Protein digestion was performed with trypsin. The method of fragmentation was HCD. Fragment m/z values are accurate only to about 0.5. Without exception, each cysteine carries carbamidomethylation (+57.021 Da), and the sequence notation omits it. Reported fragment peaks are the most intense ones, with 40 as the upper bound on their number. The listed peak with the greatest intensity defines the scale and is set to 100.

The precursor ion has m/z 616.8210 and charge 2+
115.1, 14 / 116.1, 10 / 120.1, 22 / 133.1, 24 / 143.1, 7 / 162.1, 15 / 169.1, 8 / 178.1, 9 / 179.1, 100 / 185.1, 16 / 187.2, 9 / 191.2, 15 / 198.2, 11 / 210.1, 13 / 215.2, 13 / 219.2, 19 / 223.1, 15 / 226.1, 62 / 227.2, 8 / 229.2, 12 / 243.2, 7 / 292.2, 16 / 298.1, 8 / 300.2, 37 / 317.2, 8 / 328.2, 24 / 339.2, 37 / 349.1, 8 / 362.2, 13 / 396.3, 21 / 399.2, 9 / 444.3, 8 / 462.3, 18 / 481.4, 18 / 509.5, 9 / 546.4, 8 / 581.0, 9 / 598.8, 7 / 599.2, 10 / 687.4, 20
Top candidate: VDIAFPQLGLC
How sure: 99%
Formula: C56H89N13O16S
Theoretical neutral mass: 1231.6271 Da
Error: +0.3 ppm
Cleavages seen: 8 of 10
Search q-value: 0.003
Precursor neutral mass: 1231.627 Da
Annotated peaks: 179.1 -> y1, 300.2 -> a3, 328.2 -> b3, 120.1 -> immonium F, 687.4 -> y6, 462.3 -> y4, 292.2 -> y2, 215.2 -> b2, 187.2 -> a2, 399.2 -> b4, 546.4 -> b5, 444.3 -> y4-H2O, 349.1 -> y3